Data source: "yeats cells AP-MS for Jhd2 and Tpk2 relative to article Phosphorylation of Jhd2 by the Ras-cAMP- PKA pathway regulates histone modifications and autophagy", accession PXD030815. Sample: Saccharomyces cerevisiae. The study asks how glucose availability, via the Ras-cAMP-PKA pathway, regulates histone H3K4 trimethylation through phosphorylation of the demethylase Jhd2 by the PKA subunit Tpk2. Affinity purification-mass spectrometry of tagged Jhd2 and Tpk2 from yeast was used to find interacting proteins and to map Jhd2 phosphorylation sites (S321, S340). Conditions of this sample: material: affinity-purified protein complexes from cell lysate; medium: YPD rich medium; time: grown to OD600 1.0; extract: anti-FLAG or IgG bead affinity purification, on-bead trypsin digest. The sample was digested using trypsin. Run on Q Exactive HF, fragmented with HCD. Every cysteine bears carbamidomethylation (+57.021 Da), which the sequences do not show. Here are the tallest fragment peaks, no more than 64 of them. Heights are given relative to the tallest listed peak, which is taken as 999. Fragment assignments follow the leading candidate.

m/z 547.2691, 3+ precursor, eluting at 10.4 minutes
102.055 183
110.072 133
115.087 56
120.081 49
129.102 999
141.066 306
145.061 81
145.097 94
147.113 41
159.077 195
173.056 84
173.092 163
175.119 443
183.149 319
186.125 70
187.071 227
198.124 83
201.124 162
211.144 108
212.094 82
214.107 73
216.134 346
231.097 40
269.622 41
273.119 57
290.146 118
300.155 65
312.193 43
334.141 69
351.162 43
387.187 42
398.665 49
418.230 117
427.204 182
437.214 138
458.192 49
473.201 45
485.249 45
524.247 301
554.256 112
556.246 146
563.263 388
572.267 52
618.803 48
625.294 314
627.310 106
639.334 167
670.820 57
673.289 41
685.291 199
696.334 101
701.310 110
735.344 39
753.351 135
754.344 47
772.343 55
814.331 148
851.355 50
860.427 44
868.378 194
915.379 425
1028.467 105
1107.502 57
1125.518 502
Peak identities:
* 102.055 = Imm-E
* 110.072 = Imm-H
* 159.077 = a2
* 175.119 = y1
* 183.149 = int PI-CO
* 187.071 = b2
* 198.124 = int SK-H2O
* 201.124 = int LS
* 211.144 = int PI
* 214.107 = y3++
* 216.134 = int SK
* 231.097 = int TE
* 269.622 = y4-H2O++
* 273.119 = y2-NH3
* 290.146 = y2
* 300.155 = b3
* 312.193 = int PIT
* 334.141 = y5-H2O++
* 387.187 = b4
* 398.665 = y6-H2O++
* 427.204 = y3
* 458.192 = y7++
* 485.249 = y12+++
* 554.256 = y9-H2O++
* 556.246 = y4
* 563.263 = y9++
* 627.310 = y10++
* 670.820 = y11++
* 685.291 = y5
* 814.331 = y6
* 915.379 = y7
* 1028.467 = y8
* 1107.502 = y9-H2O
* 1125.518 = y9
Hits:
- ADLSKPITEEEHDR (0.99)
Precursor error: +0.3 ppm; Share of listed intensity explained: 57%; Backbone bonds with an ion: 12 of 13; Precursor neutral mass: 1638.785 Da; Residues the ladder does not order: A1-D2